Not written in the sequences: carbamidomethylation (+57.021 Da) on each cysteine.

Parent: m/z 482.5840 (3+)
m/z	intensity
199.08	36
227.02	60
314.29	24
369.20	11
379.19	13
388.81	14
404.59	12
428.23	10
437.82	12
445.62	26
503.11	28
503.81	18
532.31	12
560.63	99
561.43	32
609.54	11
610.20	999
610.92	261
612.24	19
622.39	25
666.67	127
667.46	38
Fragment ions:
ion	m/z
y7^2	445.62
y8^2 +D	503.11
y9^2 +D	560.63
y10^2 +V	610.20
y11^2 +L	666.67
b2 +IL	227.02
a2	199.08
Possible peptides:
#1 ILVDDDEELKQ[Deamidated]K - highly likely
Monoisotopic mass: 1444.7297 Da; Precursor mass error: +0.3 ppm; Matched intensity: 73%; Bonds covered: 5 of 11; Protein match: Ribonuclease R (rnr, O32231); Protein positions: 377-388; Precursor neutral mass: 1444.730 Da; Order not fixed by the main ion series: D6-K12

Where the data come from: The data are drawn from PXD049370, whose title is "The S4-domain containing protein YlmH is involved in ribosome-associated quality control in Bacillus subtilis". The sample analysed here came from Bacillus subtilis subsp. subtilis str. 168. Recorded for this sample: strain: 168; material: cells; medium: LB; extract: anti-FLAG affinity pull-down, in-gel tryptic digest. The digestion used trypsin. Instrument of acquisition: Q Exactive Plus. MS2 resolution: low (0.5 m/z tolerance).